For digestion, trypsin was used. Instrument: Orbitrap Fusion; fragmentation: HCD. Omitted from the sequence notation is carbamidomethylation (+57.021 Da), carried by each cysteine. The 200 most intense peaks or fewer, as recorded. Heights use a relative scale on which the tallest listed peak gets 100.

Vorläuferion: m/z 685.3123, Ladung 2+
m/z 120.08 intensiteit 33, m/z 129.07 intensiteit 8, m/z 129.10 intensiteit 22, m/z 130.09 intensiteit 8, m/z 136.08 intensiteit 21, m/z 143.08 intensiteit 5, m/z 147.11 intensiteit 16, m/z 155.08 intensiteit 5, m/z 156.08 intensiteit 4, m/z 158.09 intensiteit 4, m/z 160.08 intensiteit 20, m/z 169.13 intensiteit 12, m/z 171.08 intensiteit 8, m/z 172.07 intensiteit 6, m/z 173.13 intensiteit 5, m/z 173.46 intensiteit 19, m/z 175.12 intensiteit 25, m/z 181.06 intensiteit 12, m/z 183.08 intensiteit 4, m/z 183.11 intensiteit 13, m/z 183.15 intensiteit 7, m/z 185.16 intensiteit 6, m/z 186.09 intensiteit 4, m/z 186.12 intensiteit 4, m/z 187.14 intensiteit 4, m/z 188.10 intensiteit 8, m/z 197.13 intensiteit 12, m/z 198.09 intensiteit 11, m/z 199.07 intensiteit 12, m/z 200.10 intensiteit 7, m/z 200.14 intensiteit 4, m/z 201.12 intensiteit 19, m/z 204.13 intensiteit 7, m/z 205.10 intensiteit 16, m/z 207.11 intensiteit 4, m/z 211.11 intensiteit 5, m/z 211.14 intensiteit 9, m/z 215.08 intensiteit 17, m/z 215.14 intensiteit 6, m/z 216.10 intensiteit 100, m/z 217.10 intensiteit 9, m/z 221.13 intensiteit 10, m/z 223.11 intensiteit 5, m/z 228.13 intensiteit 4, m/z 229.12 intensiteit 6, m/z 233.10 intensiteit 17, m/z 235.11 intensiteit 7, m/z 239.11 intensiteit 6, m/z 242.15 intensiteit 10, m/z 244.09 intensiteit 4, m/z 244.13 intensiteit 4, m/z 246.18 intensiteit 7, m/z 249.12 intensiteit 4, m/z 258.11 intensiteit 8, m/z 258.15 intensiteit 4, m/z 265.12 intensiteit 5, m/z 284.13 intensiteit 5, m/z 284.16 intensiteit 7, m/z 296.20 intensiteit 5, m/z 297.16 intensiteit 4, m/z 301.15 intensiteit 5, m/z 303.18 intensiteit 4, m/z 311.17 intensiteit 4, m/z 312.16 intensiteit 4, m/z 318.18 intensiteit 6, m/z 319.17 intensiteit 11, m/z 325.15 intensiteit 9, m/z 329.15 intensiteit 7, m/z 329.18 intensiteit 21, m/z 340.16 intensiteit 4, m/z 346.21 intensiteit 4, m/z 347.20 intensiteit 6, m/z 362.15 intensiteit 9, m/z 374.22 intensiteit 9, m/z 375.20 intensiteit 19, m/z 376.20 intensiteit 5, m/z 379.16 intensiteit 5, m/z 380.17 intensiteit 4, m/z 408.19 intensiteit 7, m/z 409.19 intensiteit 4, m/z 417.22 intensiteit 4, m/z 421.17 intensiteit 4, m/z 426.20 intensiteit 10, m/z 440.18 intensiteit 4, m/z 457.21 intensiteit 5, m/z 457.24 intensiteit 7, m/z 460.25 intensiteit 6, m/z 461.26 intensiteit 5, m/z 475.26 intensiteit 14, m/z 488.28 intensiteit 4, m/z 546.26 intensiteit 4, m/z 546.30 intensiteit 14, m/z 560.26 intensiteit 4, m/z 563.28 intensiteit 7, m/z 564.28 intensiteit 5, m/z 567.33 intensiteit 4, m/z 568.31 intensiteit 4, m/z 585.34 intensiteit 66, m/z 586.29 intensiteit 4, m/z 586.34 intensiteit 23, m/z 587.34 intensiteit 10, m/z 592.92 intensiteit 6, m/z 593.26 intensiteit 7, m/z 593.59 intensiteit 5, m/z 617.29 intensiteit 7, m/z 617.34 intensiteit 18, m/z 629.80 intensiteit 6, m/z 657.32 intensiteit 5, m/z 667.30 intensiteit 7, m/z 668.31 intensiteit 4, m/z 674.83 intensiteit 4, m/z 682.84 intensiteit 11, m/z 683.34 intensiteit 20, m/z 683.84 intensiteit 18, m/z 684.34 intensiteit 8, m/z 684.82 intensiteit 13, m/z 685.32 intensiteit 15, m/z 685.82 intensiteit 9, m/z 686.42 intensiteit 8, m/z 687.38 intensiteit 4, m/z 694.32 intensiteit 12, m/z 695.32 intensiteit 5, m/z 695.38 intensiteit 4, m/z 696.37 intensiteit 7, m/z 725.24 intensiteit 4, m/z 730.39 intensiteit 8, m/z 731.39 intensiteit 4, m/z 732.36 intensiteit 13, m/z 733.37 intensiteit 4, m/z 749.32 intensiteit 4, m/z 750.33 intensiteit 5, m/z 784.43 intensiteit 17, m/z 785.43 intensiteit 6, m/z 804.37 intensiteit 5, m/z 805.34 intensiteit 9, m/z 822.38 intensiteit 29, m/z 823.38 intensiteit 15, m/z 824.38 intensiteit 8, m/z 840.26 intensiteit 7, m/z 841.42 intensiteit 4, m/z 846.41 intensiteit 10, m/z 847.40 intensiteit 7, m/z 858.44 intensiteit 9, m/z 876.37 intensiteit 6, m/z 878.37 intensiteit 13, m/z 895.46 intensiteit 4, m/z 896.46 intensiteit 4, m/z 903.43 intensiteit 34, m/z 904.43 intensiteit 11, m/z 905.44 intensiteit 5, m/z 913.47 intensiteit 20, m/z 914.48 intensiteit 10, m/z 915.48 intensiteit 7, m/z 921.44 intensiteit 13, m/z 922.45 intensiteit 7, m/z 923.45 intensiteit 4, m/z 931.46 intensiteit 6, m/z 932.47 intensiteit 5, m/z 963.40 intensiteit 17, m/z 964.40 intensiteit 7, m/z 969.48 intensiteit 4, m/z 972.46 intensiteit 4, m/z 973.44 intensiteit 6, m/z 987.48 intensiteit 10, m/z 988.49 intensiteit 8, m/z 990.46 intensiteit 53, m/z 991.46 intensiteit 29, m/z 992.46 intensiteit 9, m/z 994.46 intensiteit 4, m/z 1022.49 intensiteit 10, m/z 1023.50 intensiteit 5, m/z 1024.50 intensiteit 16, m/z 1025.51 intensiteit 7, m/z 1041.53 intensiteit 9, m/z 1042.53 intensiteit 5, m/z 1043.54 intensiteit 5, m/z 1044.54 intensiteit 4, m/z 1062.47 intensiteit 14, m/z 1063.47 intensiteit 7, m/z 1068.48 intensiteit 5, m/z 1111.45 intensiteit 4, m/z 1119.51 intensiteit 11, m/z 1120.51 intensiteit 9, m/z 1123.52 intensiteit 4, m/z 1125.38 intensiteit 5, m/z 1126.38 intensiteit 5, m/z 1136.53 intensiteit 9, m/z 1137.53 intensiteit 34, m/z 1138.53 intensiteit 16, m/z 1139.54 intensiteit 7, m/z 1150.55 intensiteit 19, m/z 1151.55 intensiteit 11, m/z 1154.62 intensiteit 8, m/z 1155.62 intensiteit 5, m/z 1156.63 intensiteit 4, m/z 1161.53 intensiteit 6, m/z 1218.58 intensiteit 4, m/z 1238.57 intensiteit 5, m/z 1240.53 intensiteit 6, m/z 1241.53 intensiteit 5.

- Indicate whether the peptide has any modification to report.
  No, none to report.

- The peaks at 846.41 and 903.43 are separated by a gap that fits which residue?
  The spacing comes out at 57.02. That corresponds to glycine (G), residue mass 57.02.

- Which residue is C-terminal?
  Arginine (R)

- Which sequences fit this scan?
  MTFSGNDAATAQR [99%]

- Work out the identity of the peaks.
  990.46  y10
1137.53  y11
903.43  y9
120.08  Imm-F
991.46  y10 M+1
175.12  y1
617.34  y6
233.10  b2
215.08  b2-H2O
205.10  a2
1138.53  y11 M+1
546.30  y5
475.26  y4
732.36  y7
1119.51  y11-H2O
904.43  y9 M+1
846.41  y8
1120.51  y11-H2O M+1
374.22  y3
362.15  b3-H2O
992.46  y10 M+2
258.11  internal DAA
847.40  y8 M+1
1139.54  y11 M+2
973.44  y10-NH3
1238.57  y12
301.15  internal TAQ
905.44  y9 M+2
303.18  y2
244.13  internal AAT
560.26  y11-H2O++
158.09  y1-NH3
733.37  y7 M+1

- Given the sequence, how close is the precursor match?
  m/z (calc) = 685.3119; error = +0.6 ppm.